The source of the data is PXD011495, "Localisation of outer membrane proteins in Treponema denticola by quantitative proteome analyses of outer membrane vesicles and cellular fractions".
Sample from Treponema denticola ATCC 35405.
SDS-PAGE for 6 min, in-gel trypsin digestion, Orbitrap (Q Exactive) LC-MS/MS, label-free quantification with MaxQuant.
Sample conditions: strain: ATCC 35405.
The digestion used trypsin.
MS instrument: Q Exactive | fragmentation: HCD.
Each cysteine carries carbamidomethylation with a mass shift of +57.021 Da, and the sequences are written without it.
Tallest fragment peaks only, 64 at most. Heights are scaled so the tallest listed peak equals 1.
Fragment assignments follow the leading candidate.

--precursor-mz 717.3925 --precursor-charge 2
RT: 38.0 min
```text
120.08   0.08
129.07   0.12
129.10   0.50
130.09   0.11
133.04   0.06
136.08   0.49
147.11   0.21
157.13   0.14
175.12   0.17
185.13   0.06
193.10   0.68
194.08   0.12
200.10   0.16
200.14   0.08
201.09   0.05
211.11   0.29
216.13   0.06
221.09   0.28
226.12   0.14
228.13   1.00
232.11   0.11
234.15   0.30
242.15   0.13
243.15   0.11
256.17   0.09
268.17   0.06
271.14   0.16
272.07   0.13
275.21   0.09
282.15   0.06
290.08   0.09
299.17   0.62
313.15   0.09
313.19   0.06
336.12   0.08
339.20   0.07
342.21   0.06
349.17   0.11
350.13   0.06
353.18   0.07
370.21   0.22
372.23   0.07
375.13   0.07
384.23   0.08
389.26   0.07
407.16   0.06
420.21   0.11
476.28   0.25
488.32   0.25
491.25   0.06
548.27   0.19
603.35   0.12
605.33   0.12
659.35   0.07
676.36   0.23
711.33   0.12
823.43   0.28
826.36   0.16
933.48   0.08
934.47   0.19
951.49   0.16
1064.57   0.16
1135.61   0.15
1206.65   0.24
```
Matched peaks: 147.11 (y1 +K) | 275.21 (y2 +K) | 389.26 (y3 +N) | 476.28 (y4 +S) | 605.33 (y5 +E) | 676.36 (y6 +A) | 823.43 (y7 +F) | 951.49 (y8 +Q) | 1064.57 (y9 +I) | 1135.61 (y10 +A) | 1206.65 (y11 +A) | 228.13 (b2 +VQ) | 299.17 (b3 +A) | 370.21 (b4 +A) | 129.10 (y1-H2O) | 130.09 (y1-NH3) | 372.23 (y3-NH3) | 933.48 (y8-H2O) | 934.47 (y8-NH3) | 211.11 (b2-NH3) | 282.15 (b3-NH3) | 353.18 (b4-NH3) | 200.14 (a2) | 342.21 (a4) | 157.13 (int AI-CO) | 185.13 (int AI) | 200.10 (int QA) | 201.09 (int AE) | 242.15 (int IQ) | 243.15 (int NK) | 256.17 (int AAI) | 271.14 (int QAA) | 313.19 (int AIQ) | 384.23 (int QAAI) | 120.08 (imm. F)
Likeliest peptide: VQAAIQFAESNKK
P(correct): 0.99
Calculated monoisotopic mass: 1432.7674 Da
Mass error: +2.1 ppm
Source protein: Carbamate kinase (arcC, Q73JT3)
Position in protein: 273-285
Taxon: Treponema denticola
Measured neutral mass: 1432.770 Da
Residues the ladder does not order: V1-Q2
Probably mixed in: GYECVDYGAADSK, charge 2, m/z 717.80; its peaks: 221.09 (b2) | 234.15 (y2) | 349.17 (y3) | 350.13 (b3) | 420.21 (y4) | 491.25 (y5) | 548.27 (y6) | 711.33 (y7) | 826.36 (y8)